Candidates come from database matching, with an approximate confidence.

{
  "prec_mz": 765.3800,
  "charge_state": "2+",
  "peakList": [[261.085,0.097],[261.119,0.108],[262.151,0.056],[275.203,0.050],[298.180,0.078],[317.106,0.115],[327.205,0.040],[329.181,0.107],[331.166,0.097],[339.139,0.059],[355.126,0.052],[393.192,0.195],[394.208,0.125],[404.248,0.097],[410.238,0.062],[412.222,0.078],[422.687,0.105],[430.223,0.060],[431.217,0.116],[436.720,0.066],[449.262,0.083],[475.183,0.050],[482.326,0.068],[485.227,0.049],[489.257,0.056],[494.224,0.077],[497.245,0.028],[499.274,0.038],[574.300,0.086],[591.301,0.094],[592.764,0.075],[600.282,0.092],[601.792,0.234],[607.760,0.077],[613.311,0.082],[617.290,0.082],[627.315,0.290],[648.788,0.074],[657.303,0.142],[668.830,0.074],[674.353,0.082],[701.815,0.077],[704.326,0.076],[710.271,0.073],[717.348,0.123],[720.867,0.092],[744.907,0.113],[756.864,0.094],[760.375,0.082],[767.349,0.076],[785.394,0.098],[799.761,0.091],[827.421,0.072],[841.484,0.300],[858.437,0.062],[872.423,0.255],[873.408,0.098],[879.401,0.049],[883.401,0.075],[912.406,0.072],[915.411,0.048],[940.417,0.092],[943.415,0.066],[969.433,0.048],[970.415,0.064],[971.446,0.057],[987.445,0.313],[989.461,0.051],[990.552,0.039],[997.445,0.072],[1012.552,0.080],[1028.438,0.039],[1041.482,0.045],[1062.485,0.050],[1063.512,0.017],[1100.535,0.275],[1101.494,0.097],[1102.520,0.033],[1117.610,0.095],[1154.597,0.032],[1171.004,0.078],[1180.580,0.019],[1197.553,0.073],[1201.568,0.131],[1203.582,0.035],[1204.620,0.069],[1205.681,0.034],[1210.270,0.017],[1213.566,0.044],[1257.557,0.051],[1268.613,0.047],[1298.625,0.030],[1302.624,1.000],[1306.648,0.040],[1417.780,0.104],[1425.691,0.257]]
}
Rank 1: NITTIDSGTHLN(+0.98)SR
Match confidence: 90%
Also possible: none close
Modified residues: deamidation on N12; Molecular formula: C62H104N20O25; Theoretical neutral mass: 1528.7481 Da; Precursor error: -1.8 ppm; Bond coverage: 8 of 13; Organism: Mus musculus; Measured neutral mass: 1528.745 Da
Assigned peaks:
y(2)	262.151
y(5)	627.315
y(7)	785.394
y(7)²⁺	393.192
y(8)	872.423
y(8)²⁺	436.720
y(9)	987.445
y(9)²⁺	494.224
y(10)	1100.535
y(11)	1201.568
y(12)	1302.624
b(3)	329.181
b(4)	430.223
b(12)	1268.613
y(9)-H2O	969.433
y(9)-NH3	970.415
y(9)-H2O²⁺	485.227
b(4)-H2O	412.222
precursor-NH3²⁺	756.864

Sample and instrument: In terms of species, the sample is from Mus musculus. Sample conditions: material: sperm from caudal epididymis; time: 8 weeks old; multiplexed genotypes: Tmem232 knockout and wild type. Protease used: trypsin. The instrument in this experiment was timsTOF Pro. Note that fragments of known charge are reported as if singly charged.